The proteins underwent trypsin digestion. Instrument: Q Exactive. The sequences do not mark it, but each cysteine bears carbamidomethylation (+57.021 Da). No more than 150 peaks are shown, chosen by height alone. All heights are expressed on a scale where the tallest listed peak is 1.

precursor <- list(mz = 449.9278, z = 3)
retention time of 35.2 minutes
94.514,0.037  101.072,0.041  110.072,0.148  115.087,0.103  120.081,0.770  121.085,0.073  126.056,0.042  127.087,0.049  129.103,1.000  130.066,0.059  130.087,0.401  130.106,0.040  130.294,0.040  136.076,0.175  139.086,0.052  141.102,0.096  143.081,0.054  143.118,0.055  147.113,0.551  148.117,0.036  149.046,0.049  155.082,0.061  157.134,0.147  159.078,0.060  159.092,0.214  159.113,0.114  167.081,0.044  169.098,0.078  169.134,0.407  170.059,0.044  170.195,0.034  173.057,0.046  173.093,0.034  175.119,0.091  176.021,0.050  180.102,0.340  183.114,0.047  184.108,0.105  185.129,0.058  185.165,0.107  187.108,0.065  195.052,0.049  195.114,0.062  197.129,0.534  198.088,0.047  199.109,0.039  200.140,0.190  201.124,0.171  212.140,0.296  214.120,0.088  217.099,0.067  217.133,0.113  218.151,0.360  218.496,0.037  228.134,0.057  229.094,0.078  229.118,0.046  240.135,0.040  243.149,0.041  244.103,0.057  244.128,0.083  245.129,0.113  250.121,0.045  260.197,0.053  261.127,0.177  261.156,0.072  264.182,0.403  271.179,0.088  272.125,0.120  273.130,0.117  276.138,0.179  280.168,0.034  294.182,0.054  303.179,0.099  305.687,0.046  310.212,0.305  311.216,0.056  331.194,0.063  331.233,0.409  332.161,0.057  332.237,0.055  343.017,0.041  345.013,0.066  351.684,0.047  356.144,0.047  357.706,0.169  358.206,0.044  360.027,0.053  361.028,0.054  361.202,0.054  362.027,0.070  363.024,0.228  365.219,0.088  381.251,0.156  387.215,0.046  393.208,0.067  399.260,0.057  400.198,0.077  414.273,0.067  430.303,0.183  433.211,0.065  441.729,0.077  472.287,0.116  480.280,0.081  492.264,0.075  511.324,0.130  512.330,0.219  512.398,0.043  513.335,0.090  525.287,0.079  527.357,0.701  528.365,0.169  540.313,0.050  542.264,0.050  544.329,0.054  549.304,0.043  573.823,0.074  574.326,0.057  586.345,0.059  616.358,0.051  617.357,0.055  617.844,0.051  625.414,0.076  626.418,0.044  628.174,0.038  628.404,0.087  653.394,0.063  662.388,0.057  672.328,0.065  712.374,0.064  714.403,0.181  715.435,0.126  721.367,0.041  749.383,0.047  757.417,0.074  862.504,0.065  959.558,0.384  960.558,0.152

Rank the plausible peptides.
{"IM(ox)KPFSTPVLAK": 0.99}

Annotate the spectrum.
120.08 = imm(F), 121.09 = imm(F) M+1, 129.10 = y(1)-H2O, 130.09 = y(1)-NH3, 130.11 = y(1)-H2O M+1, 147.11 = y(1), 148.12 = y(1) M+1, 195.11 = b(3)++, 197.13 = b(2)-CH4SO, 200.14 = y(2)-H2O, 201.12 = y(2)-NH3, 218.15 = y(2), 261.13 = b(2), 264.18 = y(5)++, 310.21 = internal PVL, 311.22 = internal PVL M+1, 331.23 = y(3), 332.16 = internal PFS, 332.24 = y(3) M+1, 351.68 = b(6)-H2O++, 381.25 = internal PVLA, 430.30 = y(4), 433.21 = internal PFST, 480.28 = y(9)++, 527.36 = y(5), 528.37 = y(5) M+1, 544.33 = y(10)++, 617.84 = y(11)++, 628.40 = y(6), 715.44 = y(7), 862.50 = y(8), 959.56 = y(9), 960.56 = y(9) M+1